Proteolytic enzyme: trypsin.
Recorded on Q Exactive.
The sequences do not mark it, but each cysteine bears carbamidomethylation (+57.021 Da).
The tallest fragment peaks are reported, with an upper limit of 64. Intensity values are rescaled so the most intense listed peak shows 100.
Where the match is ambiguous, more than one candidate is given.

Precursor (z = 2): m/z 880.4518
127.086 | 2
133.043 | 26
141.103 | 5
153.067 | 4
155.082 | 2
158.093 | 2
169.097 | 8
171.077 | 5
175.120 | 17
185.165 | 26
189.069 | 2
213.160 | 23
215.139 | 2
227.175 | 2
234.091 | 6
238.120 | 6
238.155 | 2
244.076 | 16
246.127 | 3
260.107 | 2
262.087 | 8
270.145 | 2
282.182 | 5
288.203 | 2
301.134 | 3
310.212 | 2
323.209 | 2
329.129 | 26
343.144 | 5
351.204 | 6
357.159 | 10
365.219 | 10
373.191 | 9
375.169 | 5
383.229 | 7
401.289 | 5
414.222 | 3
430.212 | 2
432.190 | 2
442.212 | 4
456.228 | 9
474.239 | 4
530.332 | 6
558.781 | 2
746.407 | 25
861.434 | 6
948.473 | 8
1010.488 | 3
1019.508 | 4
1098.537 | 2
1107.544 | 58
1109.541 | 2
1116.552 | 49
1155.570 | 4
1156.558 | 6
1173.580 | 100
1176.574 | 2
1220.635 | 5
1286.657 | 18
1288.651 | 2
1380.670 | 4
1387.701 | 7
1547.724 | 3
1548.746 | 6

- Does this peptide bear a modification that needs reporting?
  No, nothing to report.

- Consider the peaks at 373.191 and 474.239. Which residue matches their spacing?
  Spacing 101.048 -> threonine (T), residue mass 101.048.

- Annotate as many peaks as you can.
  {"175.120": "y1 +R", "288.203": "y2 +L", "401.289": "y3 +I", "530.332": "y4 +E", "746.407": "y6 +SE", "861.434": "y7 +D", "948.473": "y8 +S", "1019.508": "y9 +A", "1116.552": "y10 +P", "558.781": "y10(2+)", "1173.580": "y11 +G", "1286.657": "y12 +I", "1387.701": "y13 +T", "213.160": "b2 +IV", "373.191": "b3 +C", "474.239": "b4 +T", "158.093": "y1-17", "1098.537": "y10-18", "1155.570": "y11-18", "1156.558": "y11-17", "456.228": "b4-18", "185.165": "a2", "127.086": "int GP-28", "141.103": "int PA-28", "155.082": "int GP", "169.097": "int PA", "215.139": "int TI", "227.175": "int IL", "234.091": "int CT-28", "244.076": "int CT-18", "260.107": "int VC", "262.087": "int CT", "357.159": "int CTI-18", "375.169": "int CTI", "432.190": "int CTIG", "133.043": "imm. C(cam)"}

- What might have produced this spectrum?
  IVCTIGPASDSEEILR
Estimated probability: 0.99
Also possible: n/a

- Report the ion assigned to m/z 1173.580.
  At m/z 1173.580: y11, corresponding to the last 11 residues (GPASDSEEILR), charge 1+.